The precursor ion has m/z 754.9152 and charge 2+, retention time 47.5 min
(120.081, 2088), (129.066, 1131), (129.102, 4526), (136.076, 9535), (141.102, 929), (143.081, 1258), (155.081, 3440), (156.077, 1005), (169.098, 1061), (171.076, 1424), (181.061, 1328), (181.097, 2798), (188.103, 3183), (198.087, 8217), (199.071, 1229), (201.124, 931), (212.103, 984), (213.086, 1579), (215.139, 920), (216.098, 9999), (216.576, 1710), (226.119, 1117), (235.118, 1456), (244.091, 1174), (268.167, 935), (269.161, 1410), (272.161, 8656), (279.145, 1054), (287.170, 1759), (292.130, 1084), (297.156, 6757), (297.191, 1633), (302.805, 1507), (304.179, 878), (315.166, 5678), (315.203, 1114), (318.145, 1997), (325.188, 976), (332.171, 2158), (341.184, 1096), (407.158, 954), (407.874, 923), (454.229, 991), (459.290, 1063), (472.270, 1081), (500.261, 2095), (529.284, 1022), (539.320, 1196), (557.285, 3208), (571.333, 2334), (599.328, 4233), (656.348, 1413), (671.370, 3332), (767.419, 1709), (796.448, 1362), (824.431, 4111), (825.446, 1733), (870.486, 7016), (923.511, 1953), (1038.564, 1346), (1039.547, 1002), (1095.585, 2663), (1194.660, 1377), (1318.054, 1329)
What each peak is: 272.161 = y3+, 539.320 = y6+, 870.486 = y9+, 1038.564 = y11+, 1095.585 = y12+, 1194.660 = y13+, 216.098 = b2+, 315.166 = b3+, 198.087 = b2-H2O+, 199.071 = b2-NH3+, 297.156 = b3-H2O+, 454.229 = b5-NH3+, 188.103 = a2+, 287.170 = a3+, 226.119 = internal GPA, 268.167 = internal PAV, 325.188 = internal VGPA, 332.171 = internal PPH, 500.261 = internal PAPPH, 599.328 = internal PPHPAV
Shortlist: {"NTVVGPAPPHPAVPGV": "90%"}
Modified residues: none; Precursor mass error: +0.8 ppm; Share of listed intensity explained: 47%; Bonds covered: 7 of 15; Specificity: one end was not made by the enzyme

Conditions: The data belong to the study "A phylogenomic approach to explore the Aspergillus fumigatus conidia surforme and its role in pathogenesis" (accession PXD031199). The sample: material: conidial surface peptides (trypsin shaving); medium: potato dextrose agar. The proteins had been digested by trypsin. Instrument: Q Exactive HF.